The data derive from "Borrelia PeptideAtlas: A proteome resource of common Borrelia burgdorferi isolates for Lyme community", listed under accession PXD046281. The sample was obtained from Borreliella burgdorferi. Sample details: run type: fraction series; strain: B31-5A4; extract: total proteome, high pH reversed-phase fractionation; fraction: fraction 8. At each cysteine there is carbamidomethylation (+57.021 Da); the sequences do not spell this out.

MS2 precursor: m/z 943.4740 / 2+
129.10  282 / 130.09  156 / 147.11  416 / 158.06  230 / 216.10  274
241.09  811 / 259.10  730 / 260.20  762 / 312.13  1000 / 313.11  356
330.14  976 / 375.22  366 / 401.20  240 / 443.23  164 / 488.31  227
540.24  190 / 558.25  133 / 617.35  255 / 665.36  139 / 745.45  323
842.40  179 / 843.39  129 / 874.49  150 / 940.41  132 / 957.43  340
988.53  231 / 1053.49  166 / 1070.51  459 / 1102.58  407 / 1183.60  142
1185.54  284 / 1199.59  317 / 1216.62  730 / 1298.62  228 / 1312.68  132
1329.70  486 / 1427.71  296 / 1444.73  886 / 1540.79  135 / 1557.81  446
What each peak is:
* 147.11 = y1 +K
* 260.20 = y2 +L
* 375.22 = y3 +D
* 488.31 = y4 +I
* 617.35 = y5 +E
* 745.45 = y6 +K
* 874.49 = y7 +E
* 988.53 = y8 +N
* 1102.58 = y9 +N
* 1216.62 = y10 +N
* 1329.70 = y11 +L
* 665.36 = y11++
* 1444.73 = y12 +D
* 1557.81 = y13 +L
* 129.10 = y1-H2O
* 130.09 = y1-NH3
* 1199.59 = y10-NH3
* 1312.68 = y11-NH3
* 1427.71 = y12-NH3
* 1540.79 = y13-NH3
* 401.20 = internal-TALD
Peptide candidates:
#1 (+42.01)-NTALDLNNNEKEIDLK | 0.99
Elemental formula: C79H132N22O31; Matched intensity: 52%; Precursor neutral mass: 1884.933 Da; Residues the ladder does not order: N1-A3